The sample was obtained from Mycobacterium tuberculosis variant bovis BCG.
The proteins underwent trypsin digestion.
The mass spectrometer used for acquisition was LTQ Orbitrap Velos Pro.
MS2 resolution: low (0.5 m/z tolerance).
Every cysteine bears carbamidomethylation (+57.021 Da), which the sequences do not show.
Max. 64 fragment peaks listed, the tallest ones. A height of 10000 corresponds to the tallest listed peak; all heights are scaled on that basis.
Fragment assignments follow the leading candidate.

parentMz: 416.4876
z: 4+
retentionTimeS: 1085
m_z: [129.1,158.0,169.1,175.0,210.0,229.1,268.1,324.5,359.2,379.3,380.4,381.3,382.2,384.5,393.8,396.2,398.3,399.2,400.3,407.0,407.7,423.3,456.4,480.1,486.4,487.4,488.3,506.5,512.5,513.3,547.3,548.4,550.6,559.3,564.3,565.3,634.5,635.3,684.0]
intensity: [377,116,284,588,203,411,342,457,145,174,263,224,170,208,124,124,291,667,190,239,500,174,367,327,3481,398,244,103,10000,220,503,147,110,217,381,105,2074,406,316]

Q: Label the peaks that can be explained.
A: 175.0 y1, 486.4 y8 2+, 634.5 y11 2+, 684.0 y12 2+, 512.5 y14 3+, 564.3 b6, 547.3 b6-NH3, 548.4 b6-NH3 M+1, 565.3 b6 M+1

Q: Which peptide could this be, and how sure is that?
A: {"KPAVPAKPDRDEALR": "99%"}

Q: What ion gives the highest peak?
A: The peak at m/z 512.5 is y14 3+: the last 14 residues (PAVPAKPDRDEALR), charge 3+.

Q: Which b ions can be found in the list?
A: b6.